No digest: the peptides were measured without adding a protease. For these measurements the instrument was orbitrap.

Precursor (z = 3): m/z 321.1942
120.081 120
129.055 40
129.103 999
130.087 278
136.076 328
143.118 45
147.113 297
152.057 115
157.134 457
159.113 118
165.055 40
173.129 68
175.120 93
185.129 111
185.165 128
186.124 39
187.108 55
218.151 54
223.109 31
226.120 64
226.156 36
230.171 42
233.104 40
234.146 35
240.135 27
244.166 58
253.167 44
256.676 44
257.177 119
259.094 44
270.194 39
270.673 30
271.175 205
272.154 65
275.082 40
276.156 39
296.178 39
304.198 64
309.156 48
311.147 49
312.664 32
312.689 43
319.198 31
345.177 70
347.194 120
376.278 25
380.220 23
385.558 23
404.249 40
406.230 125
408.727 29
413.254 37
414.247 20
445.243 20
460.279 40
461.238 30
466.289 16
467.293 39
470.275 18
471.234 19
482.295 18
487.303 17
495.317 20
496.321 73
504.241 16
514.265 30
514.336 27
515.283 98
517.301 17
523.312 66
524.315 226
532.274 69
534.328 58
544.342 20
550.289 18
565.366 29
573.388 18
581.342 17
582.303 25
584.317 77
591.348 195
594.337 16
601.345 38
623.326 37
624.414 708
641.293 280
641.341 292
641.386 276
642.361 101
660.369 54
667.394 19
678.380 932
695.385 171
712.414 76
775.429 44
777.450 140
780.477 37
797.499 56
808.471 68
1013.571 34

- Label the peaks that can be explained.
  y1 (147.11); y2 (218.15); y3 (319.20); y4 (406.23); y5 (534.33); y6 (591.35); y6^2 (296.18); y7 (678.38); y8 (777.45); b2 (185.13); y1-H2O (129.10); y1-NH3 (130.09); y5-NH3 (517.30); y7-H2O (660.37); y8-H2O^2 (380.22); a2 (157.13)

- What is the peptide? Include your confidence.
  ALVSGKSTAK, probability 0.99

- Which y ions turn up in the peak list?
  y1, y2, y3, y4, y5, y6, y7 and y8.

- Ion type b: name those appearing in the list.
  b2.

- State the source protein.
  Nucleoporin NUP188 (NUP188, Q5SRE5), residues 453 to 462.